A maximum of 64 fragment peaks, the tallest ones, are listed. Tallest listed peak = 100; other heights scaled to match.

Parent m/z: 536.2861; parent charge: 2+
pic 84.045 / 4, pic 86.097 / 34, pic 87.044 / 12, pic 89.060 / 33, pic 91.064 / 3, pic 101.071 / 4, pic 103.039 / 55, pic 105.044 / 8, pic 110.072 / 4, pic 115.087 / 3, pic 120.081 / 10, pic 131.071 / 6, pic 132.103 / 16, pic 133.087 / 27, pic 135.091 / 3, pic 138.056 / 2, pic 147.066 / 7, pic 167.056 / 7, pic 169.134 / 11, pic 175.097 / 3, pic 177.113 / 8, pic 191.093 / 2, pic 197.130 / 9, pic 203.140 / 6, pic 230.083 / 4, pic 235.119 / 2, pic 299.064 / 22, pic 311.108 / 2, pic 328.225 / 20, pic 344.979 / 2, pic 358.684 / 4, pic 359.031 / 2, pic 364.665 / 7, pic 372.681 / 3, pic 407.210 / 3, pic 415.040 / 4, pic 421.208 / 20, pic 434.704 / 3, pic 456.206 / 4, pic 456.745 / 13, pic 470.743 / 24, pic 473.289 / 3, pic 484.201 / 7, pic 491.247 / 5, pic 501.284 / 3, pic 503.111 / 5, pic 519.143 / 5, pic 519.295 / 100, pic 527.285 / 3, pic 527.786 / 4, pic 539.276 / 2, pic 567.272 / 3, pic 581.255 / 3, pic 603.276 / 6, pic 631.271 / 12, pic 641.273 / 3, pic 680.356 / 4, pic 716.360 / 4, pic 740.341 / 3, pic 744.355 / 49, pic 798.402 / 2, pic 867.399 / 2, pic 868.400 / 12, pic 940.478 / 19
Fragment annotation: [(84.045, "Q-NH3 immonium"), (86.097, "L/I immonium"), (101.071, "Q immonium"), (110.072, "H immonium"), (120.081, "F immonium"), (132.103, "y1"), (328.225, "y3"), (372.681, "b6^2+"), (421.208, "b7^2+"), (456.206, "a4"), (470.743, "b8^2+"), (484.201, "b4"), (527.285, "parent-H2O^2+"), (567.272, "b5-CH4SO"), (603.276, "a5"), (631.271, "b5"), (680.356, "b6-CH4SO"), (716.360, "a6"), (744.355, "b6"), (940.478, "b8")]
Interpretation: AM(+15.99)QHFLPVL
Assignment confidence: 0.99
Mass error: -0.6 ppm
Share of listed intensity explained: 37%
Backbone bonds with an ion: 5 of 8
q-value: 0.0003
From protein: Importin-7 (IPO7, O95373)
Location: 173-181
Species: Homo sapiens

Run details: Source species: Homo sapiens. The peptides were measured without protease digestion. Mass spectrometer Orbitrap Fusion, fragmentation HCD.